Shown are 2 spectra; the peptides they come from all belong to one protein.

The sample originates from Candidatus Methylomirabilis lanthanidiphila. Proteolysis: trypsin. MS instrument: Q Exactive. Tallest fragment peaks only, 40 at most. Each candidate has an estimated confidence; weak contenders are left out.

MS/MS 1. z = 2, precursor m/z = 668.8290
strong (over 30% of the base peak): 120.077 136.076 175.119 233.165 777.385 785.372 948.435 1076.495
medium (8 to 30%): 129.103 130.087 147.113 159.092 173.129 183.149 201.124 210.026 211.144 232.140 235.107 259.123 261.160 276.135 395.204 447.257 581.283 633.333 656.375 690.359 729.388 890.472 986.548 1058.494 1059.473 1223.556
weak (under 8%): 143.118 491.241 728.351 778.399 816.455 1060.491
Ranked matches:
1. IFQYGFWYGR (99%)
Assignments: 136.076 (Y immonium), 159.092 (W immonium), 175.119 (y1), 232.140 (y2), 233.165 (a2), 261.160 (b2), 276.135 (FQ internal), 395.204 (y3), 581.283 (y4), 728.351 (y5), 785.372 (y6), 948.435 (y7), 1059.473 (y8-NH3), 1076.495 (y8), 1223.556 (y9)

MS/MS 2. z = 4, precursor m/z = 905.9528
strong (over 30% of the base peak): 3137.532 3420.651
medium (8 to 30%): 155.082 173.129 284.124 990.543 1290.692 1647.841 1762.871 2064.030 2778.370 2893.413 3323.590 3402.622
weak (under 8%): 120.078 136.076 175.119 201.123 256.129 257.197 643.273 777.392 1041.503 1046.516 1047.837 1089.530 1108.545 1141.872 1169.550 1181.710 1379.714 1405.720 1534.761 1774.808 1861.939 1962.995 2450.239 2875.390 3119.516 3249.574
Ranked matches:
1. SLPGEPFN[Deamidated]GRDWSLTTVDLEN[Deamidated]KGDAYVRPTQR (85%)
Assignments: 136.076 (Y immonium), 155.082 (PG internal), 173.129 (a2), 175.119 (y1), 201.123 (b2), 284.124 (PGE internal), 643.273 (PGEPFN[Deamidated] internal), 990.543 (y8), 1046.516 (y27³⁺), 1089.530 (y28³⁺), 1290.692 (y11), 1405.720 (y12), 1534.761 (y13), 1647.841 (y14), 1762.871 (y15), 1861.939 (y16), 1962.995 (y17), 2064.030 (y18), 2450.239 (y21), 2778.370 (y24), 2875.390 (y25-H2O), 2893.413 (y25), 3119.516 (y27-H2O), 3137.532 (y27), 3249.574 (y28-NH3), 3323.590 (y29), 3402.622 (y30-H2O), 3420.651 (y30)

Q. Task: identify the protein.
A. Nitric-oxide reductase (MELA_02434, A0A564ZL33).

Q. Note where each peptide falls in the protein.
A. SLPGEPFNGRDWSLTTVDLENKGDAYVRPTQR (277-308), IFQYGFWYGR (728-737).

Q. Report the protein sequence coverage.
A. 5% of the sequence (42 out of 813 residues).